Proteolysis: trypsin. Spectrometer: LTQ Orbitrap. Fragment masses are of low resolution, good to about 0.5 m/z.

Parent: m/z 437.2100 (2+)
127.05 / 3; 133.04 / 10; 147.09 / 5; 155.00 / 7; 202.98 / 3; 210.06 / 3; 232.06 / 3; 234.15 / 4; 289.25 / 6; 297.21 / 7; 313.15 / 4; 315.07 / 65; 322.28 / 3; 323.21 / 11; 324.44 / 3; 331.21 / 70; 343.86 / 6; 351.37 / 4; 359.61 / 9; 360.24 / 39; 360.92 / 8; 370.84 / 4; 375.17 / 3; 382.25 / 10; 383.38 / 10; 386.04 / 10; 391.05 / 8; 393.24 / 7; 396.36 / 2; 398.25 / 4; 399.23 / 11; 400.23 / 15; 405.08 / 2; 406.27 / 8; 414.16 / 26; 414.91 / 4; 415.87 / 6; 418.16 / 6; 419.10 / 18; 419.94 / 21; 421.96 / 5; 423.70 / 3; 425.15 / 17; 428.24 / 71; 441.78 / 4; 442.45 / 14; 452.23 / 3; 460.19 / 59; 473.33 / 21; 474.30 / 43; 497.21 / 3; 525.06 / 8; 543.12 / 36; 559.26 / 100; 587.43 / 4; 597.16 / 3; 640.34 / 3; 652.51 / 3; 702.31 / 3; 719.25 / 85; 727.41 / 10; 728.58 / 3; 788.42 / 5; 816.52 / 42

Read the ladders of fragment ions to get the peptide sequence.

Since the precursor at m/z 437.2100 has charge 2+, its neutral mass is 872.405 Da.

Reading the y ions from the C-terminus, with water plus a proton (19.018) as the start:
y1 147.09: +128.07 = K/Q
y2 234.15: +87.06 = S
y3 331.21: +97.06 = P
y4 460.19: +128.98 = E
y5 559.26: +99.07 = V
y6 719.25: +159.99 = C(+57.02)
y7 816.52: +97.27 = P
The whole peptide (MH+) lies 56.89 above the last y ion, matching G

Beginning at a proton (1.007), read the b ions from the N-terminus:
b2 155.00: +153.99 = a gap that fits G + P (order open)
b3 315.07: +160.07 = C(+57.02)
b4 414.16: +99.09 = V
b5 543.12: +128.96 = E
b6 640.34: +97.22 = P
b7 727.41: +87.07 = S
Going from the last b ion to the whole peptide (MH+ minus water): 127.99 = K/Q

The spectrum is assigned to GPC(+57.02)VEPSK, calculated mass 872.406 Da. These steps cannot tell K from Q.

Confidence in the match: confident
Marked peaks: 559.26 [y5]; 719.25 [y6]; 428.24 [precursor-H2O++]; 331.21 [y3]; 315.07 [b3]; 460.19 [y4]; 816.52 [y7]; 360.24 [y6++]; 543.12 [b5]; 414.16 [b4]; 727.41 [b7]; 155.00 [b2]; 147.09 [y1]; 313.15 [y3-H2O]; 234.15 [y2]; 640.34 [b6]; 127.05 [a2]; 702.31 [y6-NH3]; 728.58 [b7 13C]